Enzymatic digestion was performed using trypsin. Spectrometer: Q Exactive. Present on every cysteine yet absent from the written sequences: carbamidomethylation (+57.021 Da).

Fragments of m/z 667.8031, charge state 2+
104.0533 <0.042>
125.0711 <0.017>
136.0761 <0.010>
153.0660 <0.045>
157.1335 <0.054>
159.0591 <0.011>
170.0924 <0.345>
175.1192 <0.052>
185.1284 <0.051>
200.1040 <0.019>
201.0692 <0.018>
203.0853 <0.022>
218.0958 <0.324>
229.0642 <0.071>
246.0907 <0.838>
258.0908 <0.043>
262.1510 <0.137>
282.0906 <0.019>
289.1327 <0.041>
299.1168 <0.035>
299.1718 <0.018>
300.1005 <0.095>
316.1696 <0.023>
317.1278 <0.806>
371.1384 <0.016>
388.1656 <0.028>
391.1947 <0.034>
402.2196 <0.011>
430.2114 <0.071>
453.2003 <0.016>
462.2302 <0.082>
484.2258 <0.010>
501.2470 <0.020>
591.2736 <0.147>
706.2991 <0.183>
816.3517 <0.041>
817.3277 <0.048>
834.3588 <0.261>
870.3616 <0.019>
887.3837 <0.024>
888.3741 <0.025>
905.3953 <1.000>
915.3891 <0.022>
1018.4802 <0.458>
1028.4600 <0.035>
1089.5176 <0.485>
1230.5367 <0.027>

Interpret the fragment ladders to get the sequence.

The precursor at m/z 667.8031, charge 2+, has a neutral mass of 1333.592 Da.

The y-ion series, read from the C-terminus, with a start of 19.018 (water plus a proton):
y1 175.1192: +156.1014 = R
y2 262.1510: +87.0318 = S
y3 391.1947: +129.0437 = E
y4 462.2302: +71.0355 = A
y5 591.2736: +129.0434 = E
y6 706.2991: +115.0255 = D
y7 834.3588: +128.0597 = Q
y8 905.3953: +71.0365 = A
y9 1018.4802: +113.0849 = L/I
y10 1089.5176: +71.0374 = A
Spacing between the final y ion and MH+: 245.08 = possibly M + N

b series read N-terminus first; origin at a proton (1.007):
b2 246.0907: +245.0834 = possibly M + N
b3 317.1278: +71.0371 = A
b4 430.2114: +113.0836 = L/I
b5 501.2470: +71.0356 = A

These steps get as far as [245.0834 Da]ALAQDEAESR, leaving the gaps open. Read L as L or I.

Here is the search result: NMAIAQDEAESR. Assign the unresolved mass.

245.0834 Da is NM, whose residues add up to 245.083.
Its calculated mass is 1333.593 Da, and the precursor gives 1333.592.

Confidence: 99%
Annotated peaks: imm M at 104.0533 | AI-28 internal at 157.1335 | y1 at 175.1192 | AI internal at 185.1284 | AQ internal at 200.1040 | MA internal at 203.0853 | a2 at 218.0958 | b2-17 at 229.0642 | b2 at 246.0907 | y2 at 262.1510 | a3 at 289.1327 | b3-18 at 299.1168 | b3-17 at 300.1005 | MAI internal at 316.1696 | b3 at 317.1278 | y3 at 391.1947 | a4 at 402.2196 | b4 at 430.2114 | y8^2+ at 453.2003 | y4 at 462.2302 | b5-17 at 484.2258 | b5 at 501.2470 | y5 at 591.2736 | y6 at 706.2991 | y7-18 at 816.3517 | y7-17 at 817.3277 | y7 at 834.3588 | y8-18 at 887.3837 | y8-17 at 888.3741 | y8 at 905.3953 | y9 at 1018.4802 | y10 at 1089.5176